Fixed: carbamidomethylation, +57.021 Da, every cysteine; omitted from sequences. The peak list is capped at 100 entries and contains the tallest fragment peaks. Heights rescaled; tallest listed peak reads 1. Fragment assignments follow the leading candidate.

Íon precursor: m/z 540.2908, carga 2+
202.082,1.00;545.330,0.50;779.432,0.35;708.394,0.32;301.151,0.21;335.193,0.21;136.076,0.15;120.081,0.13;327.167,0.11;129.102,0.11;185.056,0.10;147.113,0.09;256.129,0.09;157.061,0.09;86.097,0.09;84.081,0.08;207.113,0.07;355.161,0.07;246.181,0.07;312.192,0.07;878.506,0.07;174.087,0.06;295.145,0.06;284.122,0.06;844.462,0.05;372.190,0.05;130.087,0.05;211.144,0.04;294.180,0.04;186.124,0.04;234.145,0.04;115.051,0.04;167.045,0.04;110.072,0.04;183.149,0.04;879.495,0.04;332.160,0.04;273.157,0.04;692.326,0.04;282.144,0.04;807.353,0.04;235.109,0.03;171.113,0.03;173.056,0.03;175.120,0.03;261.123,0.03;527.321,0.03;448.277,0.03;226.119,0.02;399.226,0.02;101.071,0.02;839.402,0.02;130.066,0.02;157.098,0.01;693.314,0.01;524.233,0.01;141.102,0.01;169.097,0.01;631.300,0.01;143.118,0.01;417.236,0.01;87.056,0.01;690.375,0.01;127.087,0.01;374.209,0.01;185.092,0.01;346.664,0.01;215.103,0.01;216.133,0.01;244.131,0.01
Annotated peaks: {"y(1) +K": 147.113, "y(2) +S": 234.145, "y(3) +T": 335.193, "y(4) +I": 448.277, "y(5) +P": 545.330, "y(6) +Y": 708.394, "y(7) +A": 779.432, "y(8) +V": 878.506, "b(2) +SN": 202.082, "b(3) +V": 301.151, "b(4) +A": 372.190, "y(1)-H2O": 129.102, "y(1)-NH3": 130.087, "y(2)-H2O": 216.133, "y(5)-H2O": 527.321, "b(2)-NH3": 185.056, "b(3)-NH3": 284.122, "b(4)-NH3": 355.161, "a(2)": 174.087, "a(3)": 273.157, "internal-VA-CO": 143.118, "internal-VA": 171.113, "internal-PI-CO": 183.149, "internal-AY-CO": 207.113, "internal-PI": 211.144, "internal-AY": 235.109, "internal-YP": 261.123, "internal-PIT-H2O": 294.180, "internal-PIT": 312.192, "internal-AYP": 332.160, "internal-YPI": 374.209, "internal-PITS": 399.226, "imm K-NH3": 84.081, "imm L/I": 86.097, "imm N": 87.056, "imm Y": 136.076}
Peptide: SNVAYPITSK
Match confidence: near certain
Could also be: none close
PTMs: none
Formula: C48H78N12O16
Calculated mass: 1078.5659 Da
Precursor error: +1.1 ppm
Intensity explained: 77%
Bond coverage: 8 of 9
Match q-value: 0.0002
Termini: one end was not made by the enzyme
Order not fixed by the main ion series: S1-N2

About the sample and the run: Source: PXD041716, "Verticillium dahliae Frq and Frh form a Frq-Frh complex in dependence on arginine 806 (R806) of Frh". The biological source of the sample is Verticillium dahliae JR2. Sample details: strain: JR2; material: mycelium; medium: simulated xylem medium; time: 2 days; extract: GFP pull-down eluate. Enzyme used for proteolysis: trypsin. What were the spectra measured on? Q Exactive HF. Processing: isotope clusters collapsed and converted to charge 1; other peaks left as measured.